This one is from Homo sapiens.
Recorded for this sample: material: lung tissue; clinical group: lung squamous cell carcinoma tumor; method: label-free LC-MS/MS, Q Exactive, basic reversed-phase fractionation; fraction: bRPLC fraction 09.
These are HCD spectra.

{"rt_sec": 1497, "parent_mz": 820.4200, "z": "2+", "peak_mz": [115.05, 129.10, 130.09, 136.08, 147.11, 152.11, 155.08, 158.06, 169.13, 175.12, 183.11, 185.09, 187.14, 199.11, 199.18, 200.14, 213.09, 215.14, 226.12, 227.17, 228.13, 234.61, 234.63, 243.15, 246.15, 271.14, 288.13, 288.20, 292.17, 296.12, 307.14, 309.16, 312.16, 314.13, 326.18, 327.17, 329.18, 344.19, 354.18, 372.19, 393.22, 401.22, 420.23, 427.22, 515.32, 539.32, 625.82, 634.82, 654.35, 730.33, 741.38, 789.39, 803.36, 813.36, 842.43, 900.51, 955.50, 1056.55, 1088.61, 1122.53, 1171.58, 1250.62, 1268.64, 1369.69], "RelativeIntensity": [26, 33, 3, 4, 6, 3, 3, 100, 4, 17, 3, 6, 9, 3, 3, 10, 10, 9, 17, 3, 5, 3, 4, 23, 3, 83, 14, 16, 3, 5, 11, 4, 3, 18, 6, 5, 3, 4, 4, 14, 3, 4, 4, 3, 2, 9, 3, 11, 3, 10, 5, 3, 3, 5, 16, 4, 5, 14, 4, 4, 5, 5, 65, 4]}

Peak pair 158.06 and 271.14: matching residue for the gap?
The step is 113.08; leucine or isoleucine (L/I) has residue mass 113.08 and matches it.

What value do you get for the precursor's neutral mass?
1638.825 Da, obtained as 2 × (m/z − 1.00728).

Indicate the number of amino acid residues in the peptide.
Length: 14 residues.

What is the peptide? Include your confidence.
(carb)-NLTPDTLTSDTYKK [probable, 90%]

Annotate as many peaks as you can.
147.11 [y1], 539.32 [y4], 654.35 [y5], 741.38 [y6], 842.43 [y7], 1056.55 [y9], 1171.58 [y10], 1268.64 [y11], 634.82 [y11++], 1369.69 [y12], 158.06 [b1], 271.14 [b2], 372.19 [b3], 129.10 [y1-H2O], 130.09 [y1-NH3], 1250.62 [y11-H2O], 625.82 [y11-H2O++], 354.18 [b3-H2O], 243.15 [a2], 344.19 [a3], 185.09 [int(PD-CO)], 187.14 [int(LT-CO)], 199.11 [int(TP)], 213.09 [int(PD)], 215.14 [int(LT)], 292.17 [int(YK)], 296.12 [int(TPD-H2O)], 314.13 [int(TPD)], 427.22 [int(LTPD)], 136.08 [imm. Y]

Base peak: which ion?
m/z: 158.06 | Ion: b1 | Description: the first residue (N), charge 1+

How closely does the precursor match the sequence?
+9.4 ppm, based on a calculated m/z of 820.4123.

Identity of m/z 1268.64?
m/z: 1268.64 | Ion: y11 | Description: the last 11 residues (PDTLTSDTYKK), charge 1+